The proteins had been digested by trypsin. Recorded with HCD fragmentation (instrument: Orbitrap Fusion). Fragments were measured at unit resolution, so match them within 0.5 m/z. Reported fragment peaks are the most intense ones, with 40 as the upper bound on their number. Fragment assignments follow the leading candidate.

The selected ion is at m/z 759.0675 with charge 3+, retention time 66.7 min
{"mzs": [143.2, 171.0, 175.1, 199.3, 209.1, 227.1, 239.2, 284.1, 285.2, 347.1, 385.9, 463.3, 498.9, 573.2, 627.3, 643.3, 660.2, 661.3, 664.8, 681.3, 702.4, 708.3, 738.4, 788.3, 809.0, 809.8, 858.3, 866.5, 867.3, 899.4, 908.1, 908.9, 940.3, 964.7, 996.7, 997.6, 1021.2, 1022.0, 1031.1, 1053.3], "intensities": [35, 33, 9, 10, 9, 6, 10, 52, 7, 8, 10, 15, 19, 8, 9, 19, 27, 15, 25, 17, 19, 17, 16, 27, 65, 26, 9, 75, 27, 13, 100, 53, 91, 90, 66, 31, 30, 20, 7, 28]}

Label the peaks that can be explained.
y1	175.1
y3	347.1
y5	573.2
y6	660.2
y7	788.3
y8 2+	463.3
y9 2+	498.9
y12 2+	708.3
y14 2+	809.0
y15 2+	866.5
y16 2+	940.3
y17 2+	996.7
y17 3+	664.8
y18 2+	1053.3
y18 3+	702.4
b2	171.0
b3	284.1
b4 2+	199.3
b17 2+	964.7
y6-NH3	643.3
b16-H2O 2+	899.4
a2	143.2

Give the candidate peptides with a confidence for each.
GLLLM(ox)DTTFRDAHQSLLATR [99%]

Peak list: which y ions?
y1, y3, y5, y6, y7, y8, y9, y12, y14, y15, y16, y17 and y18.

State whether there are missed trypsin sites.
Yes, 1; the enzyme did not cut after R10.